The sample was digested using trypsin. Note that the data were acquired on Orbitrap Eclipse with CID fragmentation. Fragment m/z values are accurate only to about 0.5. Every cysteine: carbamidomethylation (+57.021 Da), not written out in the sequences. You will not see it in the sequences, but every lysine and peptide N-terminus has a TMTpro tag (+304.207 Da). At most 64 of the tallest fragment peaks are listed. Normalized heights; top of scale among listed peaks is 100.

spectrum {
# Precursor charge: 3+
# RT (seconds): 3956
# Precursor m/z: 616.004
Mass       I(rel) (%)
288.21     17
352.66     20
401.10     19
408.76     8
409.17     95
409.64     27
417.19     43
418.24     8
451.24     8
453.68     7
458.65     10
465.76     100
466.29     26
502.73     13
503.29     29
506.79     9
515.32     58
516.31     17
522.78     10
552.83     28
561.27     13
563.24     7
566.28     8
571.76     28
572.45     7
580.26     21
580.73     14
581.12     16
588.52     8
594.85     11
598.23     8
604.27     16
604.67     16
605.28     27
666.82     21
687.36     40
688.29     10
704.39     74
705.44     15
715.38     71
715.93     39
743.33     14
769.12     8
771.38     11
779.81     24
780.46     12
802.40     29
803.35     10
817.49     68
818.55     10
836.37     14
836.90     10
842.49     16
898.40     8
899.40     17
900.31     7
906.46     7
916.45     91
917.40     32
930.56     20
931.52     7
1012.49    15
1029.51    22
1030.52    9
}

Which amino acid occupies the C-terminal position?
Arginine, symbol R.

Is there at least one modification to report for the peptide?
Nope.

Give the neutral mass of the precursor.
Computed: 1844.990 Da. Method: (m/z − 1.00728) × 3.

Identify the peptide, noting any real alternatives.
GDQVLINDGNVELR (99%)

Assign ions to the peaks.
288.21 y2
417.19 y3
516.31 y4
687.36 y6
802.40 y7
916.45 y8
458.65 y8^2+
1029.51 y9
515.32 y9^2+
605.28 b3
704.39 b4
817.49 b5
930.56 b6
465.76 b6^2+
522.78 b7^2+
580.26 b8^2+
715.38 b11^2+
779.81 b12^2+
836.37 b13^2+
898.40 y8-H2O
899.40 y8-NH3
1012.49 y9-NH3
418.24 y3 isotope
688.29 y6 isotope
705.44 b4 isotope
803.35 y7 isotope
818.55 b5 isotope
900.31 y8-NH3 isotope
917.40 y8 isotope
931.52 b6 isotope
1030.52 y9 isotope